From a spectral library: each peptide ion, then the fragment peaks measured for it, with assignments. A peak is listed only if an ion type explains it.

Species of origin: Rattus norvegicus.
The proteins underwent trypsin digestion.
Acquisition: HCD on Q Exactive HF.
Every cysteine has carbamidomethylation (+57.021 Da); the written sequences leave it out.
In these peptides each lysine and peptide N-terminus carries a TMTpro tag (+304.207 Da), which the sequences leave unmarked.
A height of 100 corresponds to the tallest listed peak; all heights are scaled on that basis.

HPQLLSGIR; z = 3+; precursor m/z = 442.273
158.093 8 y1-NH3
175.119 32 y1
221.641 4 b1 2+
240.135 2 internal LSG-H2O
258.145 3 internal LSG
271.177 4 y2-NH3
305.215 65 whole tag
328.198 3 y3-NH3
334.196 7 b3 2+
339.203 4 internal PQL
345.225 3 y3
414.279 100 a1
415.230 5 y4-NH3
432.257 10 y4
528.314 2 y5-NH3
545.341 13 y5
658.426 18 y6
768.474 1 y7-H2O
769.457 8 y7-NH3
786.485 10 y7
883.537 6 y8
Match confidence: 99%

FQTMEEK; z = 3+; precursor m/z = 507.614
120.081 41 F immonium
205.101 6 internal TM-CO
226.163 3 y1 2+
231.098 3 internal EE-CO
233.095 7 internal TM
241.082 5 internal EE-H2O
259.092 3 internal EE
261.090 6 internal ME
281.679 5 y2-H2O 2+
305.214 53 whole tag
424.288 24 a1
451.320 100 y1
452.282 100 b1
552.346 14 a2
562.352 12 y2-H2O
580.340 72 b2
580.363 27 y2
653.394 15 a3
663.378 33 b3-H2O
681.389 42 b3
691.394 11 y3-H2O
709.405 22 y3
784.434 2 a4
812.429 4 b4
840.441 2 y4
Match confidence: 99%